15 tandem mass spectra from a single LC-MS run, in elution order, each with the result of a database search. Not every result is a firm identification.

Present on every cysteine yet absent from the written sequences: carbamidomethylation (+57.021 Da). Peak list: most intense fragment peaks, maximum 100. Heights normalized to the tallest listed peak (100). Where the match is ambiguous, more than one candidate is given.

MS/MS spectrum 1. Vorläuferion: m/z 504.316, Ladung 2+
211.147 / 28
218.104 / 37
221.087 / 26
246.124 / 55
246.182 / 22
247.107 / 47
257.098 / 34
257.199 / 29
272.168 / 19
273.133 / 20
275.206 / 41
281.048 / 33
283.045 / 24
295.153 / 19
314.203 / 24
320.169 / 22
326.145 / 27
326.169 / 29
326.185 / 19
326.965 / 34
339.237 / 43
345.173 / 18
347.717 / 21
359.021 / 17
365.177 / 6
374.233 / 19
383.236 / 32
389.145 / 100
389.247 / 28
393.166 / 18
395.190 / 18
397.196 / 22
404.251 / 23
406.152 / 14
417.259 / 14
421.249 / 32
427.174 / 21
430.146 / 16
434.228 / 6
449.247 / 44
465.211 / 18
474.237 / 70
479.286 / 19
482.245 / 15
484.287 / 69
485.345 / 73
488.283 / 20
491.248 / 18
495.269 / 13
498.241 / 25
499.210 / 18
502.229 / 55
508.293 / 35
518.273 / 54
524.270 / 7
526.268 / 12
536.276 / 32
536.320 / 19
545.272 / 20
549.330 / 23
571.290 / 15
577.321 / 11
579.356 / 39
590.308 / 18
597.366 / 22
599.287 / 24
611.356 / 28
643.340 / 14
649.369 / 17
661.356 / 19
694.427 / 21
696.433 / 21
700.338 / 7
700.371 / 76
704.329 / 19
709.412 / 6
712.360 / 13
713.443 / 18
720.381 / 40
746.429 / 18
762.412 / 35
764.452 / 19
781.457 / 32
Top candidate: ILSPLTHVK [likely, 80%]
Precursor neutral mass: 1006.617 Da
Peak identities: y2 at 246.182 | b3 at 314.203 | y6²⁺ at 347.717 | y3 at 383.236 | y4 at 484.287 | y5-H2O at 579.356 | y5 at 597.366 | y6 at 694.427 | y7 at 781.457

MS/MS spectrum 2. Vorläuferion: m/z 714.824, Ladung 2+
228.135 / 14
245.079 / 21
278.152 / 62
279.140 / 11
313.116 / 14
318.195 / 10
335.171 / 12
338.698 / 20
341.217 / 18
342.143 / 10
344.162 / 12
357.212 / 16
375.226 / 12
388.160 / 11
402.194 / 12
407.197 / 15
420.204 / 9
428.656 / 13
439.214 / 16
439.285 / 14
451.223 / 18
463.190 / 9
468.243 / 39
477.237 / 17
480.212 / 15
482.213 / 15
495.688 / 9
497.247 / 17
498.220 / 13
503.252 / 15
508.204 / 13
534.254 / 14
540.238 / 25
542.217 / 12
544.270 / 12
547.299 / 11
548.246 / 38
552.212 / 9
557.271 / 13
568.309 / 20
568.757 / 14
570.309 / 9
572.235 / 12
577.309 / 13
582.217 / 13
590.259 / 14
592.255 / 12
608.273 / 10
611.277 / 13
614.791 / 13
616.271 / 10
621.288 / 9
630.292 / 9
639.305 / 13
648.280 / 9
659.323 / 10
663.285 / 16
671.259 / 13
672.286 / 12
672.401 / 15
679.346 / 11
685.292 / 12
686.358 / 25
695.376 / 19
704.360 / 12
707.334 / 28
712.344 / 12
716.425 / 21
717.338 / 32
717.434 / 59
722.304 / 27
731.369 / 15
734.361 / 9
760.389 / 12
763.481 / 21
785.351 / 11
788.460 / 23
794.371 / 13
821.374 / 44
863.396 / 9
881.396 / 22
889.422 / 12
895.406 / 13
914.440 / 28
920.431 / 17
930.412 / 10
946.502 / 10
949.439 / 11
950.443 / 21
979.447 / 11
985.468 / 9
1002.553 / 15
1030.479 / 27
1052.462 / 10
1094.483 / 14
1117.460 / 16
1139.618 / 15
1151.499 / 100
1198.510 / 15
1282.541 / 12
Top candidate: (ac)-RFSDSSVQSDMK [likely, 80%]
Precursor neutral mass: 1427.633 Da
Peak identities: y2 at 278.152 | a2 at 318.195 | b7-H2O²⁺ at 402.194 | y4-NH3 at 463.190 | y4 at 480.212 | b4 at 548.246 | y5-H2O at 590.259 | y5 at 608.273 | y6 at 707.334 | b6 at 722.304 | y7 at 794.371 | b7 at 821.374 | y8-H2O at 863.396 | y8 at 881.396 | b8 at 949.439 | b10 at 1151.499 | b11 at 1282.541

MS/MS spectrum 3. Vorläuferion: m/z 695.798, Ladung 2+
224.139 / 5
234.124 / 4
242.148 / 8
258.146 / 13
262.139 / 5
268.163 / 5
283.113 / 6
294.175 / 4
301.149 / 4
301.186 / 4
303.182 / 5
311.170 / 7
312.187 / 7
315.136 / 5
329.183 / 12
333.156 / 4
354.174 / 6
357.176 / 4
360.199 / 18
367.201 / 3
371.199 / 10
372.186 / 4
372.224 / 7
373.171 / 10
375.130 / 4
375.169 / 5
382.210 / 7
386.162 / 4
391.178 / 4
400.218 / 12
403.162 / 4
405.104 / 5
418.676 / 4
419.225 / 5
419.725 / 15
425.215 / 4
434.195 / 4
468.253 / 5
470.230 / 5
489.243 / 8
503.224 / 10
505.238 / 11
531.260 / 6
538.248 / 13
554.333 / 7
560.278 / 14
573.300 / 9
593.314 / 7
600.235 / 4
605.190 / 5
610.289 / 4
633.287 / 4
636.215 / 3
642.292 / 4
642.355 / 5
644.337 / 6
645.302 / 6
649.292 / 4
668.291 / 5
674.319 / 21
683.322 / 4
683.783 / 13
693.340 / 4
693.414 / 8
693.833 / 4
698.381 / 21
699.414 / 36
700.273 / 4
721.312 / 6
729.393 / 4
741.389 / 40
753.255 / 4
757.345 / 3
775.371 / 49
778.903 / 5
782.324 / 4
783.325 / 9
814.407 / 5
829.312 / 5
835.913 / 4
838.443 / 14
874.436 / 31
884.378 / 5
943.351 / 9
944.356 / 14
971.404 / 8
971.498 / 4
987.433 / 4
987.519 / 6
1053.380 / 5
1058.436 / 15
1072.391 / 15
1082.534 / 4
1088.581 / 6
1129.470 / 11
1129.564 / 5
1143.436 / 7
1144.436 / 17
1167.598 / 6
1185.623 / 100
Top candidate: NFASSYTDASN(deam)GR [likely, 75%]
Precursor neutral mass: 1389.581 Da
Peak identities: a2 at 234.124 | b3 at 333.156 | b4-NH3 at 403.162 | y4 at 434.195 | y5 at 505.238 | y7 at 721.312 | y8 at 884.378 | y9 at 971.404 | y10 at 1058.436 | y11 at 1129.470

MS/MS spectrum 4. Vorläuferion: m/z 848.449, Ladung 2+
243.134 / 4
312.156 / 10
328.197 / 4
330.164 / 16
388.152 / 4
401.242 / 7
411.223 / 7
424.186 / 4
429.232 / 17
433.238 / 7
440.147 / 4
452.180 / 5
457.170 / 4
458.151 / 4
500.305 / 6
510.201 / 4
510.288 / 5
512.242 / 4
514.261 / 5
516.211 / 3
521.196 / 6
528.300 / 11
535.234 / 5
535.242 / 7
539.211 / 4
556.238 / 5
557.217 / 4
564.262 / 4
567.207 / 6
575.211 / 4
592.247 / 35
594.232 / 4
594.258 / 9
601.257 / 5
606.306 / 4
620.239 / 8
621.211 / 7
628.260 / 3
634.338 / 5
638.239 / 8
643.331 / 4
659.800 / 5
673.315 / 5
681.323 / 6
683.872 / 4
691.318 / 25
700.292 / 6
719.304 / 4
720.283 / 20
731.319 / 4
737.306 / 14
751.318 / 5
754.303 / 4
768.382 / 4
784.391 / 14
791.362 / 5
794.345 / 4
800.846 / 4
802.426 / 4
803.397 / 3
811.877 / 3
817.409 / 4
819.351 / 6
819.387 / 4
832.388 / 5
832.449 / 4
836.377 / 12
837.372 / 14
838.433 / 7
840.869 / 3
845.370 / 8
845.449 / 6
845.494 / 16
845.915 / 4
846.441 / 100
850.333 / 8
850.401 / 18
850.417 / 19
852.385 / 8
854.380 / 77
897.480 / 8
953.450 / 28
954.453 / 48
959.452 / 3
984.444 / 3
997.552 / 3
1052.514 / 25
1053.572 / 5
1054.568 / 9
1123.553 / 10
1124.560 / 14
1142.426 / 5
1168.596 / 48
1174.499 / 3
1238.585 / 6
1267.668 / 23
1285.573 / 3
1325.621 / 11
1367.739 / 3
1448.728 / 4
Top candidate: ETVVVN(deam)GVIGNVHETK [near certain, 99%]
Calculated monoisotopic mass: 1694.8839 Da
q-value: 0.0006
Precursor neutral mass: 1694.883 Da
Order not fixed by the main ion series: E1-V3, G7-V8, G10-V12, H13-E14, T15-K16
Peak identities: b3-H2O at 312.156 | b3 at 330.164 | a4 at 401.242 | b4-H2O at 411.223 | b4 at 429.232 | a5 at 500.305 | b5-H2O at 510.288 | y4 at 514.261 | b5 at 528.300 | y12²⁺ at 634.338 | b6 at 643.331 | y13²⁺ at 683.872 | y7 at 784.391 | y8 at 897.480 | y10 at 1053.572 | y11 at 1168.596 | y12 at 1267.668 | b14 at 1448.728

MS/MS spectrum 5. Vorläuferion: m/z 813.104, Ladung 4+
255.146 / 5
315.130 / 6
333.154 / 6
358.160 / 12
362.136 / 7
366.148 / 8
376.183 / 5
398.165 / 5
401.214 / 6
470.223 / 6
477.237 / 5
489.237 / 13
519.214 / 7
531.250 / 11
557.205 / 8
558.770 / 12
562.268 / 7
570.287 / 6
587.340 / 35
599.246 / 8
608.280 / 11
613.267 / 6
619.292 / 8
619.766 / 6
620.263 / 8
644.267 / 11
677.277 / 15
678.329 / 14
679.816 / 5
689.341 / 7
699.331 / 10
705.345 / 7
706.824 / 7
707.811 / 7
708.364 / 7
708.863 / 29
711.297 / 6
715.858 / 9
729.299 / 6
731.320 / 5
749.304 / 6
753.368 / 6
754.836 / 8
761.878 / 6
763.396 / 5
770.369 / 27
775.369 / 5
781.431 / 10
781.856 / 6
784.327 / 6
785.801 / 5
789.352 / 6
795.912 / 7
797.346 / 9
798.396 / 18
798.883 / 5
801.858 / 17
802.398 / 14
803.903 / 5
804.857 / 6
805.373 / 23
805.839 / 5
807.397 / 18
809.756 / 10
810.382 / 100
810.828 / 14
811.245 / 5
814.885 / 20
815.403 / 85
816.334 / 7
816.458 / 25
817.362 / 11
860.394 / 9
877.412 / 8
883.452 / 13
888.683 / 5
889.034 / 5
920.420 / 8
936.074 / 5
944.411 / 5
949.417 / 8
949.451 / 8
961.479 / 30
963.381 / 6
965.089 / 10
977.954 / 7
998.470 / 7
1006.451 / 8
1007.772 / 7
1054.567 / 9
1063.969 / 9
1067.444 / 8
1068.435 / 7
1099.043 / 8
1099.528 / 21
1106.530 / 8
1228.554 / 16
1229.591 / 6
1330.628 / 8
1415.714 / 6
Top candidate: DLESYHHQNNN(deam)GSSFTSVDYHNDPELTK [very likely, 85%]
Calculated monoisotopic mass: 3248.3919 Da
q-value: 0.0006
Precursor neutral mass: 3248.387 Da
Order not fixed by the main ion series: D1-L2, S4-N10, S14-S17, V18-D19, H21-D23, P24-K28
Peak identities: b3 at 358.160 | y8²⁺ at 477.237 | y9²⁺ at 558.770 | y5 at 587.340 | b10²⁺ at 619.766 | b10²⁺ 13C at 620.263 | b11²⁺ at 677.277 | b13²⁺ at 749.304 | y7-H2O at 798.396 | y16²⁺ at 920.420 | y18²⁺ at 1006.451 | y26³⁺ at 1007.772 | b19²⁺ at 1067.444 | y11 at 1330.628

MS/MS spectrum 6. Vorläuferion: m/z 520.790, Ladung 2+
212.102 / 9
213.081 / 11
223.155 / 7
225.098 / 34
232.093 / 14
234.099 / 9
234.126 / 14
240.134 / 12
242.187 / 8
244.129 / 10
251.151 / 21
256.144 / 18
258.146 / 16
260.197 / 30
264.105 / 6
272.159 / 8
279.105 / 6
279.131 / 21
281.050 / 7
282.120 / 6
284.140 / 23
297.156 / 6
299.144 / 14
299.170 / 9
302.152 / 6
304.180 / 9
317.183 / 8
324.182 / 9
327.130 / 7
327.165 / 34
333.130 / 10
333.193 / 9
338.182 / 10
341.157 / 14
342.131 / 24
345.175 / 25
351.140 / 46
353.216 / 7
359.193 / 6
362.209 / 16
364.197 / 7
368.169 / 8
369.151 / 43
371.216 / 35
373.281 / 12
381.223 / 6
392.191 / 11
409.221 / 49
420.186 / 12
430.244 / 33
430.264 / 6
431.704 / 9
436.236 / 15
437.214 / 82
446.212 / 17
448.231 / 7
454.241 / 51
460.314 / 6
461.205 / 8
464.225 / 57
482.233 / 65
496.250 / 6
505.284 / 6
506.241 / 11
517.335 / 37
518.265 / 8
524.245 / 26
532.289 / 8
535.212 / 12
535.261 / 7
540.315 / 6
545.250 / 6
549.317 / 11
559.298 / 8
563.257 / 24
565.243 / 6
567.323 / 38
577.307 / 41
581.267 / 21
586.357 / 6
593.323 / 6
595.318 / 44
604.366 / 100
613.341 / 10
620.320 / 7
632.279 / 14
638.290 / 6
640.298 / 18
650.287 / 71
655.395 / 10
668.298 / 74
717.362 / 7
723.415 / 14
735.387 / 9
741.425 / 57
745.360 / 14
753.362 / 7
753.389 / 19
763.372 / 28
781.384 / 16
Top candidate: DAIHSGSLLK [near certain, 99%]
Calculated monoisotopic mass: 1039.5662 Da
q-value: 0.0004
Precursor neutral mass: 1039.565 Da
Specificity: one end was not made by the enzyme
Order not fixed by the main ion series: D1-I3, L9-K10
Peak identities: internal SGS at 232.093 | internal GSL-H2O at 240.134 | y2-H2O at 242.187 | internal GSL at 258.146 | y2 at 260.197 | a3 at 272.159 | internal HSG at 282.120 | internal IHS at 338.182 | internal SGSL at 345.175 | y7-H2O²⁺ at 362.209 | internal HSGS at 369.151 | y7²⁺ at 371.216 | y3 at 373.281 | a4 at 409.221 | b4 at 437.214 | y4 at 460.314 | a5 at 496.250 | b5-H2O at 506.241 | y5 at 517.335 | b5 at 524.245 | b6-H2O at 563.257 | b6 at 581.267 | y6-H2O at 586.357 | y6 at 604.366 | b7-H2O at 650.287 | b7 at 668.298 | y7-H2O at 723.415 | y7 at 741.425 | a8 at 753.389 | b8-H2O at 763.372 | b8 at 781.384

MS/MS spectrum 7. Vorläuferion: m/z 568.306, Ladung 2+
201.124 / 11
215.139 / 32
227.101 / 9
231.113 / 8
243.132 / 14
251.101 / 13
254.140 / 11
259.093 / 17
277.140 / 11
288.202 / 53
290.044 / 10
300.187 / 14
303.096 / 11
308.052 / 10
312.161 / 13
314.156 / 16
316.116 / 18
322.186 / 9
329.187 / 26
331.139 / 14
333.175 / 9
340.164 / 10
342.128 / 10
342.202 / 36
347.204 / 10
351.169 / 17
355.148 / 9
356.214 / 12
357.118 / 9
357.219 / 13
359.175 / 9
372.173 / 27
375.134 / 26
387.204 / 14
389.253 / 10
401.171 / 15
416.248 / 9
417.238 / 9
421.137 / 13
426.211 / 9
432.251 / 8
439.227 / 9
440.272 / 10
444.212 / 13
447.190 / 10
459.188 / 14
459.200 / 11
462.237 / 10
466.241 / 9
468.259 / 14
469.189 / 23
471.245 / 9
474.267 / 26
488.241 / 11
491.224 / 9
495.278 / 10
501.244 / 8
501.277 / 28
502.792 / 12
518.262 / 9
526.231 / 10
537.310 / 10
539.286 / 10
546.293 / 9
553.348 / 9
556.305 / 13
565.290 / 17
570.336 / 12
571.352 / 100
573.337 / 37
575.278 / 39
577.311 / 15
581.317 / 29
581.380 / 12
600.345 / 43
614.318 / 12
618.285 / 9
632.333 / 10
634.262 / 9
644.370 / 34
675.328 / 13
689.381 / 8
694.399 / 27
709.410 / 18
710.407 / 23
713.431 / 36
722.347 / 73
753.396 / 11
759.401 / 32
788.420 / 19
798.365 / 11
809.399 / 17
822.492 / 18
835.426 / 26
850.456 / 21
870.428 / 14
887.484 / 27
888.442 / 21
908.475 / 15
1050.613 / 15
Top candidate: SLVIFGGQDAK as its M+1 isotope [likely, 70%]
Precursor neutral mass: 1134.597 Da (M+1 peak)
Peak identities: b2 at 201.124 | b3 at 300.187 | y3 at 333.175 | y4-NH3 at 444.212 | y5 at 518.262 | y6 at 575.278 | y7 at 722.347 | y8 at 835.426

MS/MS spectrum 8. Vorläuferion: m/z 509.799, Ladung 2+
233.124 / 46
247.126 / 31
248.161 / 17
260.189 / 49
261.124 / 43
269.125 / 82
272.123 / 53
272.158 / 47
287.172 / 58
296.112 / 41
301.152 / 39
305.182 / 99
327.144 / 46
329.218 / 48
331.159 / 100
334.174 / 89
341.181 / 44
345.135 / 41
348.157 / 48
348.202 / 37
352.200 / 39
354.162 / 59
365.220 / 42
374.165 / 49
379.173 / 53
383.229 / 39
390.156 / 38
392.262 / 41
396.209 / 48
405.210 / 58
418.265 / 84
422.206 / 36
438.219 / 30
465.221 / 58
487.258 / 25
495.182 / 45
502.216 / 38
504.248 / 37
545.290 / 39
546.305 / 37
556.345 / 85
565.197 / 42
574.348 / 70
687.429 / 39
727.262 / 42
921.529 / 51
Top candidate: PAYLGVLGTK [near certain, 99%]
Calculated monoisotopic mass: 1017.5859 Da
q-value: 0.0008
Precursor neutral mass: 1017.583 Da
Specificity: one end was not made by the enzyme
Order not fixed by the main ion series: A2-Y3, G5-V6, T9-K10
Peak identities: y2 at 248.161 | internal LGT at 272.158 | y3-H2O at 287.172 | y3 at 305.182 | internal YLG at 334.174 | internal AYLG at 405.210 | y4 at 418.265 | y6-H2O at 556.345 | y6 at 574.348 | y7 at 687.429 | y9 at 921.529

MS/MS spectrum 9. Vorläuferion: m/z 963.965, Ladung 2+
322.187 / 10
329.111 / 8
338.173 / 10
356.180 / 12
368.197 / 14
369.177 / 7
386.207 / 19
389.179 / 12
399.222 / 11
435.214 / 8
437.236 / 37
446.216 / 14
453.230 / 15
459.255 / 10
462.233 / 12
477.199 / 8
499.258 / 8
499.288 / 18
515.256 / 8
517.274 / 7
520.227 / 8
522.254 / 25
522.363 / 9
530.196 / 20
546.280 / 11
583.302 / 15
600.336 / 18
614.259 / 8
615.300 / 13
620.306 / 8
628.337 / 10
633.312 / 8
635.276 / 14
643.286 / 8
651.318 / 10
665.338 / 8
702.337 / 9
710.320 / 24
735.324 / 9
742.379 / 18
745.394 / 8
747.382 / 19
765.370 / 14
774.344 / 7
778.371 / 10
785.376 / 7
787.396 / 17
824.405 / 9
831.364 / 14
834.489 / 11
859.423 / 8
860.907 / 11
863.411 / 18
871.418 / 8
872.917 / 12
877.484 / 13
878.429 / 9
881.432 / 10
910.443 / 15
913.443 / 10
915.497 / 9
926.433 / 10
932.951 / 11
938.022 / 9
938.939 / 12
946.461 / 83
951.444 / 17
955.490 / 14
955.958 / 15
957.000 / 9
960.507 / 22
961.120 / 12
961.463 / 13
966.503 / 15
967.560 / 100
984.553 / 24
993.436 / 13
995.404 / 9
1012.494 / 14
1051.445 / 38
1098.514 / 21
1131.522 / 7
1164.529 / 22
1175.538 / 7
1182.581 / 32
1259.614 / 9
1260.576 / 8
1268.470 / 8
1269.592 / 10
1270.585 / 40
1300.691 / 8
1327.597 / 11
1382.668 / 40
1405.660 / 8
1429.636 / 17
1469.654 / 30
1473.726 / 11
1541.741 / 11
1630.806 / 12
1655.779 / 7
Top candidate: SLANLTYIGYGHDPASTF [near certain, 99%]
Calculated monoisotopic mass: 1925.9159 Da
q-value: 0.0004
Precursor neutral mass: 1925.915 Da
Specificity: one end was not made by the enzyme
Order not fixed by the main ion series: S1-A3, G9-Y10, H12-D13, P14-A15, S16-T17
Peak identities: b4-H2O at 368.197 | b4-NH3 at 369.177 | b4 at 386.207 | b5 at 499.288 | y5 at 522.254 | b6-NH3 at 583.302 | b6 at 600.336 | b7-H2O at 745.394 | y7 at 774.344 | b15-H2O²⁺ at 778.371 | b15²⁺ at 787.396 | y8 at 831.364 | b17-NH3²⁺ at 872.917 | b17²⁺ at 881.432 | b9-H2O at 915.497 | y10 at 1051.445 | y11 at 1164.529 | y12 at 1327.597 | b13 at 1405.660 | y14 at 1541.741 | y15 at 1655.779

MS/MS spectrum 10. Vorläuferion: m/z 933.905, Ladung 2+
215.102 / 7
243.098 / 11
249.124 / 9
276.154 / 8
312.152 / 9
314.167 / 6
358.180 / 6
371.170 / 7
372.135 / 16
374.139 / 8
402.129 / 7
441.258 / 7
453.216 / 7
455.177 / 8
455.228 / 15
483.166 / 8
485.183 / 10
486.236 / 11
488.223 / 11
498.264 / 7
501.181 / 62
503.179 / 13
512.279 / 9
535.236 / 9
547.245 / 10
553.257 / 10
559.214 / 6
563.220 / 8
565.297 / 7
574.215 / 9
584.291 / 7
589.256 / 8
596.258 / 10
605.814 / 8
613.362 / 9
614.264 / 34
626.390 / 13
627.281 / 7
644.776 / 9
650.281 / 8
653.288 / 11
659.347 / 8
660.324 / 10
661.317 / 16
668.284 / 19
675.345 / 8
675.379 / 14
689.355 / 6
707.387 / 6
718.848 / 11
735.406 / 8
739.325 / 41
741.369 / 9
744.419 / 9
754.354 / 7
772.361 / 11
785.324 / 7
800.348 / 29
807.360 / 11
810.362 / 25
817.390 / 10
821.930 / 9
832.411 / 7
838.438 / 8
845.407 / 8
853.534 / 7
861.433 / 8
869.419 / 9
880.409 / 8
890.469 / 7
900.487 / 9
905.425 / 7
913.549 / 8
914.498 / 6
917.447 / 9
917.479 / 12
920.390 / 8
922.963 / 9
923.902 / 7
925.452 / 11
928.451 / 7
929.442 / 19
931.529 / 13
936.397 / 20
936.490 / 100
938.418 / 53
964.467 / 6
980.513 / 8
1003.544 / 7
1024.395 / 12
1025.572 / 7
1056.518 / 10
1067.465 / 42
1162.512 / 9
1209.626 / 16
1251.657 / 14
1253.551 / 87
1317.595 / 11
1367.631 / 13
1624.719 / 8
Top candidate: (ac)-EAEELWEQAADNYEK [very likely, 90%]
Calculated monoisotopic mass: 1865.7956 Da
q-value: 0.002
Precursor neutral mass: 1865.795 Da
Order not fixed by the main ion series: E1-A2, N12-Y13, E14-K15
Peak identities: a2 at 215.102 | b2 at 243.098 | y2 at 276.154 | b3 at 372.135 | b4-H2O at 483.166 | b4 at 501.181 | y4 at 553.257 | b5-H2O at 596.258 | b5 at 614.264 | y10²⁺ at 627.281 | y5-H2O at 650.281 | y5 at 668.284 | y6 at 739.325 | b6 at 800.348 | y7 at 810.362 | y8 at 938.418 | y9 at 1067.465 | y10 at 1253.551 | y13 at 1624.719

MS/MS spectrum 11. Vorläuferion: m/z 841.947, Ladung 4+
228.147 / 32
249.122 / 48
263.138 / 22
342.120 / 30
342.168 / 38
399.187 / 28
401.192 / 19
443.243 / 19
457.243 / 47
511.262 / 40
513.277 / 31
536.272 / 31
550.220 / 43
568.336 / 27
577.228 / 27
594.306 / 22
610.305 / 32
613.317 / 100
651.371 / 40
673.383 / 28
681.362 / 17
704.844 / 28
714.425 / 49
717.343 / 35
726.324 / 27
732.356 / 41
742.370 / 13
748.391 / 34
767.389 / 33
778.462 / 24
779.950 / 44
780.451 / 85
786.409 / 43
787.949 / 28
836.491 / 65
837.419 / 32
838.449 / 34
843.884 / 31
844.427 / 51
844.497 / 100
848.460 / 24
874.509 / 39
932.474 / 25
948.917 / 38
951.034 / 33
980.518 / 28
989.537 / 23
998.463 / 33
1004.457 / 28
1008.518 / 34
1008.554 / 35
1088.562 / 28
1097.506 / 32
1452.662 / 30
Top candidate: LLTTLMEVSSPTIIVERAGSYAWMHKSWR as its M+2 isotope [toss-up, 55%]
Precursor neutral mass: 3363.759 Da (M+2 peak)
Peak identities: b6 at 673.383 | y11²⁺ at 704.844 | y6 at 844.427 | y15²⁺ at 932.474

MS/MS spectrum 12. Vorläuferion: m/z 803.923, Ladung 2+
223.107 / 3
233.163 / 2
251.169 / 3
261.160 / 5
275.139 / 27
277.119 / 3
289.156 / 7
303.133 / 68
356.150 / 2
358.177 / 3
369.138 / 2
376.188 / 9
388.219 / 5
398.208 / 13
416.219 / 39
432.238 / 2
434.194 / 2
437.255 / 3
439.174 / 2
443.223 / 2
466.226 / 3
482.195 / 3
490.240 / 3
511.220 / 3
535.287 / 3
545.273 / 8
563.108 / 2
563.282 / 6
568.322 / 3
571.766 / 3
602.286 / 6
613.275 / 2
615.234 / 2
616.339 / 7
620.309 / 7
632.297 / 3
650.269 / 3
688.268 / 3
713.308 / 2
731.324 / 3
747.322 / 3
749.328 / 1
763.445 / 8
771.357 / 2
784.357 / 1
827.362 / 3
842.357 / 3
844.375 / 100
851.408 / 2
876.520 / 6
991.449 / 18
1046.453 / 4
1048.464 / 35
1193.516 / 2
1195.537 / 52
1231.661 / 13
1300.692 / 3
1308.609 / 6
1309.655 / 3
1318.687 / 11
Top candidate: (ac)-VFSPEEISAMILTK [long shot, 35%]
Precursor neutral mass: 1605.831 Da
Peak identities: a2 at 261.160 | b2 at 289.156 | b3-H2O at 358.177 | b3 at 376.188 | b5 at 602.286 | y11²⁺ at 616.339 | b6-H2O at 713.308 | b6 at 731.324 | y7 at 763.445 | y8 at 876.520 | y11 at 1231.661 | y12-H2O at 1300.692 | y12 at 1318.687

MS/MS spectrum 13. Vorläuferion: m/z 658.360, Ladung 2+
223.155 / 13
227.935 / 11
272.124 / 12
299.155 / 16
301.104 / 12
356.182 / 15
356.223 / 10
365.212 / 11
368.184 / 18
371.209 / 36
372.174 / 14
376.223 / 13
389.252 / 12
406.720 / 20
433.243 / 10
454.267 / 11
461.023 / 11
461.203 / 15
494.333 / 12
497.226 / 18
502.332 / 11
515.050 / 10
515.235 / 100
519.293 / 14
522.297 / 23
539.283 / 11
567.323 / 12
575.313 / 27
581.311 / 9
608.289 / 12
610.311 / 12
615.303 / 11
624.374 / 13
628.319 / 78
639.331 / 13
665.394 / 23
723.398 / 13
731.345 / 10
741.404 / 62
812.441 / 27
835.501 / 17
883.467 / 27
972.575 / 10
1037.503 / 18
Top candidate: (ac)-LTEEILAAGPIF [very likely, 85%]
Calculated monoisotopic mass: 1314.7071 Da
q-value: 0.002
Precursor neutral mass: 1314.705 Da
Order not fixed by the main ion series: L1-E4, P10-F12
Peak identities: b3-H2O at 368.184 | internal EEI at 372.174 | y3 at 376.223 | y4 at 433.243 | b4-H2O at 497.226 | b4 at 515.235 | y6 at 575.313 | b5-H2O at 610.311 | b5 at 628.319 | b6-H2O at 723.398 | b6 at 741.404 | b7 at 812.441 | b8 at 883.467

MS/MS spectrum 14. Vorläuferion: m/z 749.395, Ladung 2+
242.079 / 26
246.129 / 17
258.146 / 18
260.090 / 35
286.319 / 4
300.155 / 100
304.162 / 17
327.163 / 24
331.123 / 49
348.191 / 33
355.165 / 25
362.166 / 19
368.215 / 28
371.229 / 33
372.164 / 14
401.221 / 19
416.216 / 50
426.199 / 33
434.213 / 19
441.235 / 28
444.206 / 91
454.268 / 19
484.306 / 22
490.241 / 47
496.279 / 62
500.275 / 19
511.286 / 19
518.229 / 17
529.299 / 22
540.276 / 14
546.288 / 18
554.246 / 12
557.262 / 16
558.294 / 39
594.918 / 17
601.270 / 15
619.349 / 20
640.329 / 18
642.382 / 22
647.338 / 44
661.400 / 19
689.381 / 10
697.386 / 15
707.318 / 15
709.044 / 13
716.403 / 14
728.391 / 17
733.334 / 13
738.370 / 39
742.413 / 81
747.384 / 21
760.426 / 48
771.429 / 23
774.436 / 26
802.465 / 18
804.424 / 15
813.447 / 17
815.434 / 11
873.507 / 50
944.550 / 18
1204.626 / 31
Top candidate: ALDVFTLLASDGIY [very likely, 90%]
Calculated monoisotopic mass: 1496.7763 Da
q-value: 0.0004
Precursor neutral mass: 1496.775 Da
Specificity: one end was not made by the enzyme
Order not fixed by the main ion series: A1-D3, V4-F5, S10-Y14
Peak identities: internal SDG-H2O at 242.079 | internal SDG at 260.090 | b3 at 300.155 | internal ASDG at 331.123 | internal VFT at 348.191 | b5 at 546.288 | y5 at 554.246 | a6 at 619.349 | b6 at 647.338 | y7 at 738.370 | b7-H2O at 742.413 | b7 at 760.426 | b8 at 873.507 | b9 at 944.550

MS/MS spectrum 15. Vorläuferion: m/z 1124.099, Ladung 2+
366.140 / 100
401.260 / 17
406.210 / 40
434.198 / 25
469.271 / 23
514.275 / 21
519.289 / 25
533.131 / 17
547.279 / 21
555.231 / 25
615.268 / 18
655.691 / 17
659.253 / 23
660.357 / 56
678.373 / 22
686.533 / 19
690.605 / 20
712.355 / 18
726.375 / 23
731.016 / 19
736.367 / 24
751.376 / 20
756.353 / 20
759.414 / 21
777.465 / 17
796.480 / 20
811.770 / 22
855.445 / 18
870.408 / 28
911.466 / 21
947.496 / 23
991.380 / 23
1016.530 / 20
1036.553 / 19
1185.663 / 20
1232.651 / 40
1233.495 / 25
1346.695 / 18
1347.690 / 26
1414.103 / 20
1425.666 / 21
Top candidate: (ac)-LYDLLLQNVADLSDLISSGR [toss-up, 40%]
Precursor neutral mass: 2246.183 Da
Peak identities: y4 at 406.210 | b3 at 434.198 | y5 at 519.289 | b4 at 547.279 | b5 at 660.357 | b10 at 1185.663 | y12 at 1232.651 | y13 at 1346.695 | y13 13C at 1347.690

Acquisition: The sample comes from Arabidopsis thaliana. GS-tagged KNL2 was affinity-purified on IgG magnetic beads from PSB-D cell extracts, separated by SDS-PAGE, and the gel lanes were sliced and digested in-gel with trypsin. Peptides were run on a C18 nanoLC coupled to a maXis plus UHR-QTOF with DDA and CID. Recorded for this sample: extract: IgG bead affinity purification, in-gel tryptic digest. Proteolysis was carried out with trypsin. The spectra were recorded on maXis.